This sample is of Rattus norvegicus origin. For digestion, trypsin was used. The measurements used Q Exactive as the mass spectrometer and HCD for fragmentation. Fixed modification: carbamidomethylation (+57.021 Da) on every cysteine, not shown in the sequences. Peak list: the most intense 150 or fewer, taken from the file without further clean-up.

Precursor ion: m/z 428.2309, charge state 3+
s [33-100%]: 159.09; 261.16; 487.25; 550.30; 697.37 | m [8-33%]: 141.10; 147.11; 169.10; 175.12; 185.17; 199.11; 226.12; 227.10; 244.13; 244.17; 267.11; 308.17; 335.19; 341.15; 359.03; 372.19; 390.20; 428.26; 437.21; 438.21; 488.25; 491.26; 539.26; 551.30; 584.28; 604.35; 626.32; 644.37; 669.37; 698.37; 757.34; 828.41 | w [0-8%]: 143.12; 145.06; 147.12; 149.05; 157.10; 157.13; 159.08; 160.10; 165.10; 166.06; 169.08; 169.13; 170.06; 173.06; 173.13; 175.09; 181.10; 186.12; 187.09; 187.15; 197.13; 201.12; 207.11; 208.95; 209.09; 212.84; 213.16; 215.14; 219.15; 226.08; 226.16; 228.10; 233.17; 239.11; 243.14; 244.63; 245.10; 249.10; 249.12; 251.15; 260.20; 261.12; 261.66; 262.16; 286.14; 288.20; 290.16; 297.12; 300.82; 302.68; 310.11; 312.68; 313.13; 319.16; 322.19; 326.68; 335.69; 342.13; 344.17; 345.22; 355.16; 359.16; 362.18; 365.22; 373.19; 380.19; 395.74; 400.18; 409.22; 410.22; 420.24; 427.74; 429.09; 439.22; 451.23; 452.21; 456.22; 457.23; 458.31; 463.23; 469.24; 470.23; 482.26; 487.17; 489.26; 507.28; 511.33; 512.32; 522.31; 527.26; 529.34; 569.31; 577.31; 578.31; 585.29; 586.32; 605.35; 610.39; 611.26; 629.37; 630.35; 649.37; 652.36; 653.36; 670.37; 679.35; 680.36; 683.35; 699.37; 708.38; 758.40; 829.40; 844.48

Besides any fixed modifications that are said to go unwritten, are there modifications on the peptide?
The answer is no.

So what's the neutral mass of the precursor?
1281.671 Da, i.e. (m/z − 1.00728) × 3.

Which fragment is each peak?
147.11	y1 +K
261.16	y2 +N
390.20	y3 +E
487.25	y4 +P
244.13	y4^2
586.32	y5 +V
308.17	b3 +GIH
437.21	b4 +E
550.30	b5 +L
697.37	b6 +F
243.14	y2-H2O
372.19	y3-H2O
187.09	y3-NH3^2
469.24	y4-H2O
470.23	y4-NH3
290.16	b3-H2O
679.35	b6-H2O
143.12	a2
409.22	a4
522.31	a5
669.37	a6
341.15	int PEN
362.18	int IHE-H2O
380.19	int IHE
527.26	int HELF
244.63	y4^2 M+1
262.16	y2 M+1
438.21	b4 M+1
488.25	y4 M+1
489.26	y4 M+2
551.30	b5 M+1
670.37	a6 M+1
680.36	b6-H2O M+1
698.37	b6 M+1
699.37	b6 M+2

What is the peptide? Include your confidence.
GIHELFVPENK
Confidence in the match: very high
Probably mixed in: VLDALVAR, 2+, precursor 428.77. Ions: y1 175.12, b2 213.16, y3 345.22, y4 458.31, y5 529.34, y6 644.37